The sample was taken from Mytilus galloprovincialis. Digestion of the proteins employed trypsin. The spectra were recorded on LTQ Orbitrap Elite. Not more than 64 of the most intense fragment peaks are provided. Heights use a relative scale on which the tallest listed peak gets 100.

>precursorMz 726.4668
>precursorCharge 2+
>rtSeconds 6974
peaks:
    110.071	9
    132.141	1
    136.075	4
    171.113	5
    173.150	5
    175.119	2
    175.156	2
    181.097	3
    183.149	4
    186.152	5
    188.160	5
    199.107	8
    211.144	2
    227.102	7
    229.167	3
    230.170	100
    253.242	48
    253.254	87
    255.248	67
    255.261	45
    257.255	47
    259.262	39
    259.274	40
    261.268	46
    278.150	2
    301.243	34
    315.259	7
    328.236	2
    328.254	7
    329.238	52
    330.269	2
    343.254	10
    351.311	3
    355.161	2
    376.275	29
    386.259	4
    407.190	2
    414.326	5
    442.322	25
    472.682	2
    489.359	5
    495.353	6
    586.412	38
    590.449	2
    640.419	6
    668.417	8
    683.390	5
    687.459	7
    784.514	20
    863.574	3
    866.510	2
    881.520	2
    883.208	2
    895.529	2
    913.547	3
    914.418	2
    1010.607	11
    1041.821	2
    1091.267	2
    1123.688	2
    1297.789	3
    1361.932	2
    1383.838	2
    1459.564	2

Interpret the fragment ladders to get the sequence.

The precursor's neutral mass is 1450.919 Da, given m/z 726.4668 and charge 2+.

The y series goes from the C-terminus, and its starting value is water plus a proton (19.018):
y1 376.275: +357.257 = K(+229.16)
y2 489.359: +113.084 = L/I
y3 586.412: +97.053 = P
y4 687.459: +101.047 = T
y5 784.514: +97.055 = P
y6 913.547: +129.033 = E
y7 1010.607: +97.060 = P
y8 1123.688: +113.081 = L/I
Subtracting the last y ion from MH+: 328.24 = V with the terminal +229.16

Reading the b ions from the N-terminus, with a proton (1.007) as the start:
b1 329.238: +328.231 = V with the terminal +229.16
b2 442.322: +113.084 = L/I
b4 668.417: +226.095 = a gap that may be E + P (this step gives no order)
b6 866.510: +198.093 = a gap that may be P + T (this step gives no order)
From: last b ion; to: whole peptide (MH+ - H2O); difference: 567.41 = an unresolved gap

The sequence assigned to this spectrum is (tmt)-VLPEPTPIK(tmt), and its computed mass is 1450.916 Da. Caveat: nothing in these steps tells L from I.

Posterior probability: 99%
Assignments: 230.170 (intact tag); 301.243 (a1); 329.238 (b1); 376.275 (y1); 414.326 (a2); 442.322 (b2); 489.359 (y2); 586.412 (y3); 640.419 (a4); 668.417 (b4); 687.459 (y4); 784.514 (y5); 866.510 (b6); 913.547 (y6); 1010.607 (y7); 1123.688 (y8)